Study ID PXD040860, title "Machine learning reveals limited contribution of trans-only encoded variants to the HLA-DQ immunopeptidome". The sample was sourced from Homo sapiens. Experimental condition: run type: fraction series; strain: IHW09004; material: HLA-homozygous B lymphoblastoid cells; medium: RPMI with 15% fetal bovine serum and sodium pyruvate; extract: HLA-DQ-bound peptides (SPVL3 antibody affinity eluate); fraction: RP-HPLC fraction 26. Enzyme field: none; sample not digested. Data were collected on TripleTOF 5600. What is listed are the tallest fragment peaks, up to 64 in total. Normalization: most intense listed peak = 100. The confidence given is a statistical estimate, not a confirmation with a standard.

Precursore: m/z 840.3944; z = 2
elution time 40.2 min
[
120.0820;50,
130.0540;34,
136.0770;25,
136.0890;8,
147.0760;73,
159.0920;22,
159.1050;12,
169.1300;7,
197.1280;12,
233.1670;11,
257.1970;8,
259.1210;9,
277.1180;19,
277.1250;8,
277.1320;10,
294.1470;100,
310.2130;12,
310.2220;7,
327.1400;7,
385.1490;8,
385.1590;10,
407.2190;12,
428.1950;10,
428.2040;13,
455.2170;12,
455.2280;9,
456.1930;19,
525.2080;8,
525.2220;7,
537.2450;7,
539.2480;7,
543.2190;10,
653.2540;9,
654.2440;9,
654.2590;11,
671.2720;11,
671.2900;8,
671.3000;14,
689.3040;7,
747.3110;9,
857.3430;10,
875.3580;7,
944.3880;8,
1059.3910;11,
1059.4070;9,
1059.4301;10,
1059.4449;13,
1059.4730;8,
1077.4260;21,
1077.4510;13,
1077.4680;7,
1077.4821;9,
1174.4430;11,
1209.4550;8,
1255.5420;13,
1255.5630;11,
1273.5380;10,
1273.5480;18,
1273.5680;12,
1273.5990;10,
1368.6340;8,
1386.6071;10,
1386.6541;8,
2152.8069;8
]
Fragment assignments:
147.0760 → y1 +Q
294.1470 → y2 +F
407.2190 → y3 +I
689.3040 → b6
875.3580 → b7 +W
1077.4260 → b9 +SD
1174.4430 → b10 +P
1273.5480 → b11 +V
1386.6541 → b12 +I
130.0540 → y1-NH3
277.1180 → y2-NH3
455.2170 → b4-H2O
456.1930 → b4-NH3
543.2190 → b5-NH3
671.2720 → b6-H2O
857.3430 → b7-H2O
944.3880 → b8-H2O
1059.4070 → b9-H2O
1255.5420 → b11-H2O
1368.6340 → b12-H2O
169.1300 → internal-PV-CO
197.1280 → internal-PV
310.2130 → internal-PVI
120.0820 → Imm-F
159.0920 → Imm-W
Candidate peptides: {"QGTWSEWSDPVIFQ": "99%"}
Modifications: none | Chemical formula: C78H106N18O24 | Precursor mass error: +6.8 ppm | Intensity explained: 57% | Neutral mass: 1678.774 Da | Stretches of unproven order: Q1-E6, S8-D9